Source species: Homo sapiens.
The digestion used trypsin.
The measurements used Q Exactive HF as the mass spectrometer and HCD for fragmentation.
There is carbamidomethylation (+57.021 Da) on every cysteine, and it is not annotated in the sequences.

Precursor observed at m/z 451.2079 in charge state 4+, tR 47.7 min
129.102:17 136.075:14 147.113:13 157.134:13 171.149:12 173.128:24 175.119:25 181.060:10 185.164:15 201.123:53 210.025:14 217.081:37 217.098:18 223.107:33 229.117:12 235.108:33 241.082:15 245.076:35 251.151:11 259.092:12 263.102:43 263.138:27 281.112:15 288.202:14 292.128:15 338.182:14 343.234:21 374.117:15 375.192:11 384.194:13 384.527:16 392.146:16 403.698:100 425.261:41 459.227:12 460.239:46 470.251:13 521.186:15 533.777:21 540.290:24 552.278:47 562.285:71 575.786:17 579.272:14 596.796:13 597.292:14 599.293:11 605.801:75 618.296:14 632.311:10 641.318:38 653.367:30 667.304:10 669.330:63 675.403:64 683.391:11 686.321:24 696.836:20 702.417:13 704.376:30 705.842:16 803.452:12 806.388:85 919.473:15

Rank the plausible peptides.
1. FDEEASGFIHEDHLR (secure, 99%)

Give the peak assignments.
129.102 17 ?
136.075 14 ?
147.113 13 ?
157.134 13 ?
171.149 12 ?
173.128 24 ?
175.119 25 y(1)
181.060 10 ?
185.164 15 ?
201.123 53 ?
210.025 14 ?
217.081 37 internal DE-CO
217.098 18 ?
223.107 33 ?
229.117 12 ?
235.108 33 a(2)
241.082 15 internal EE-H2O
245.076 35 internal DE
251.151 11 internal IH
259.092 12 internal EE
263.102 43 b(2)
263.138 27 ?
281.112 15 ?
288.202 14 y(2)
292.128 15 internal SGF
338.182 14 ?
343.234 21 ?
374.117 15 internal DEE
375.192 11 y(9)^3+
384.194 13 ?
384.527 16 ?
392.146 16 b(3)
403.698 100 y(6)^2+
425.261 41 y(3)
459.227 12 ?
460.239 46 y(7)^2+
470.251 13 ?
521.186 15 b(4)
533.777 21 y(8)^2+
540.290 24 y(4)
552.278 47 ?
562.285 71 y(9)^2+
575.786 17 ?
579.272 14 ?
596.796 13 y(10)-H2O^2+
597.292 14 y(10)-NH3^2+
599.293 11 ?
605.801 75 y(10)^2+
618.296 14 ?
632.311 10 y(11)-H2O^2+
641.318 38 y(11)^2+
653.367 30 ?
667.304 10 ?
669.330 63 y(5)
675.403 64 ?
683.391 11 ?
686.321 24 ?
696.836 20 y(12)-H2O^2+
702.417 13 ?
704.376 30 ?
705.842 16 y(12)^2+
803.452 12 ?
806.388 85 y(6)
919.473 15 y(7)

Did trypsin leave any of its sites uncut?
The peptide contains none.